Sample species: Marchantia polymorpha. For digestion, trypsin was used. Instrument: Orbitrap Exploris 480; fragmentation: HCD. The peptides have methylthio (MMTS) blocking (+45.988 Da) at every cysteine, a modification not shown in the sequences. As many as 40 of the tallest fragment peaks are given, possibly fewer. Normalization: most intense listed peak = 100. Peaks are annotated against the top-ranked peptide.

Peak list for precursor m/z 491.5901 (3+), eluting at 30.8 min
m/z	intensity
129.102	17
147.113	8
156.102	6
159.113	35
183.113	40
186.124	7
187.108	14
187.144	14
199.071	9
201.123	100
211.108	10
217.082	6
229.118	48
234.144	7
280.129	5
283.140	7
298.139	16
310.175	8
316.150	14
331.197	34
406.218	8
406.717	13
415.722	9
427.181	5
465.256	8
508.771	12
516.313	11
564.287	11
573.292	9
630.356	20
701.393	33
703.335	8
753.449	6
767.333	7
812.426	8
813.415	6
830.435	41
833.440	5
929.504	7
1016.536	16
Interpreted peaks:
y1 147.11
y2 234.14
y3 331.20
y5 516.31
y6 630.36
y7 701.39
y8 830.44
y8^2 415.72
y9 929.50
y9^2 465.26
y10 1016.54
y10^2 508.77
y11^2 573.29
b2 229.12
y1-18 129.10
y8-18 812.43
y8-17 813.42
y8-18^2 406.72
y11-18^2 564.29
b2-18 211.11
b3-18 310.18
a2 201.12
int. SV-28 159.11
int. GK 186.12
int. SV 187.11
int. ES-18 199.07
int. ES 217.08
int. VES-18 298.14
int. VES 316.15
Candidates, best first:
#1 EVVESVEANGKPSK, 99%
Molecular formula: C62H105N17O24
Calculated mass: 1471.7518 Da
Precursor error: -2.3 ppm
Matched intensity: 83%
Neutral mass: 1471.748 Da
Order not shown by the fragments: E1-V2, G10-K11